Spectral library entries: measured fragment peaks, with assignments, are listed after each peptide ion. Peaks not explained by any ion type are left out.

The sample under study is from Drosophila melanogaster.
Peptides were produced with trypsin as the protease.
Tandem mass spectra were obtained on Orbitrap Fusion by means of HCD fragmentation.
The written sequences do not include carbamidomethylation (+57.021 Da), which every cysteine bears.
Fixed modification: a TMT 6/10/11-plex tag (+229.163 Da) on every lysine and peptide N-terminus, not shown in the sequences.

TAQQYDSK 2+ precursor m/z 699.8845
136.076;164 imm Y | 230.170;999 tag ion | 303.223;133 a1 |
331.217;282 b1 | 374.260;85 a2 | 376.276;192 y1 |
402.255;190 b2 | 463.308;421 y2 | 502.318;103 a3 |
530.313;175 b3 | 658.371;162 b4 | 741.398;151 y4 |
821.436;75 b5 | 869.458;113 y5 | 936.458;250 b6 |
997.521;112 y6 | 1068.552;158 y7
Reliability: 99%

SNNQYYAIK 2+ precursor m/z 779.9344
136.075;151 imm Y | 230.169;999 tag ion | 243.108;61 int NQ |
289.207;130 a1 | 317.202;221 b1 | 376.275;693 y1 |
406.172;47 int NQY | 431.245;127 b2 | 489.359;316 y2 |
517.293;126 a3 | 545.287;243 b3 | 560.397;357 y3 |
645.351;274 a4 | 673.346;652 b4 | 723.460;357 y4 |
770.928;63 parent-H2O^2 | 771.420;324 parent-NH3^2 | 808.414;222 a5 |
818.394;50 b5-H2O | 819.382;91 b5-NH3 | 836.409;489 b5 |
886.522;251 y5 | 971.476;198 a6 | 982.449;65 b6-NH3 |
997.555;62 y6-NH3 | 999.472;512 b6 | 1014.579;97 y6 |
1042.517;52 a7 | 1053.482;82 b7-NH3 | 1070.508;509 b7 |
1128.624;97 y7 | 1183.594;243 b8 | 1242.664;81 y8
Reliability: 99%